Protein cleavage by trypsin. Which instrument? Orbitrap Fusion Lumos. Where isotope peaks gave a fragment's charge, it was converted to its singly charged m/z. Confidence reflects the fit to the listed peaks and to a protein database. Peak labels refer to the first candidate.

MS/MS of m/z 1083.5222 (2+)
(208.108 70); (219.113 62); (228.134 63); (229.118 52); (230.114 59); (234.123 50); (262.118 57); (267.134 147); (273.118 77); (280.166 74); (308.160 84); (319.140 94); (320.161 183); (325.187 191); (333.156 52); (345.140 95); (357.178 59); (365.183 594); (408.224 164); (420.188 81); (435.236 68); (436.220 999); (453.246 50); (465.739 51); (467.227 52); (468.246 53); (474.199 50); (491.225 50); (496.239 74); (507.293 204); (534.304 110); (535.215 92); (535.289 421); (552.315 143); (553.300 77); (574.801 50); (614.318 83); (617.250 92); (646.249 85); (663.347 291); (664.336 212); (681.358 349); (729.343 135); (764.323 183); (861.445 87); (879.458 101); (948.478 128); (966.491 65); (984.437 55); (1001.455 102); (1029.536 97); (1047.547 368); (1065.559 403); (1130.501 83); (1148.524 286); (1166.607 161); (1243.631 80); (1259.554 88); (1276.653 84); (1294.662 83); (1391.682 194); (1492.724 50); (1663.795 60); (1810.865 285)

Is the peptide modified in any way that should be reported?
No, none to report.

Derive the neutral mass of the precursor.
2165.030 Da [(m/z − 1.00728) × 2].

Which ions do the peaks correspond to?
267.13 [y2], 325.19 [b3], 453.25 [b5], 552.32 [b6], 681.36 [b7], 879.46 [b9], 966.49 [b10], 1065.56 [b11], 1166.61 [b12], 1294.66 [b13], 320.16 [y3-H2O], 467.23 [y4-H2O], 208.11 [b2-H2O], 308.16 [b3-NH3], 365.18 [b4-NH3], 435.24 [b5-H2O], 436.22 [b5-NH3], 534.30 [b6-H2O], 535.29 [b6-NH3], 663.35 [b7-H2O], 664.34 [b7-NH3], 861.45 [b9-H2O], 948.48 [b10-H2O], 1047.55 [b11-H2O], 1276.65 [b13-H2O], 1391.68 [b14-H2O], 1492.72 [b15-H2O], 1663.80 [b17-H2O], 1810.87 [b18-H2O], 219.11 [int FA], 228.13 [int VGA], 229.12 [int VE], 230.11 [int TQ], 234.12 [int NF-CO], 262.12 [int NF], 273.12 [int TGN], 319.14 [int GNF], 333.16 [int NFA], 345.14 [int TQD], 357.18 [int GAVE], 420.19 [int TGNF], 553.30 [int PVGAVE], 614.32 [int PTSVTQ]

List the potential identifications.
QPVGAVEPTSVTQDTGNFATF
P(correct): 0.99

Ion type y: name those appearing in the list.
y2.

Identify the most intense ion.
At m/z 436.220 the ion is b5-NH3, which denotes the first 5 residues (QPVGA), charge 1+ after loss of ammonia.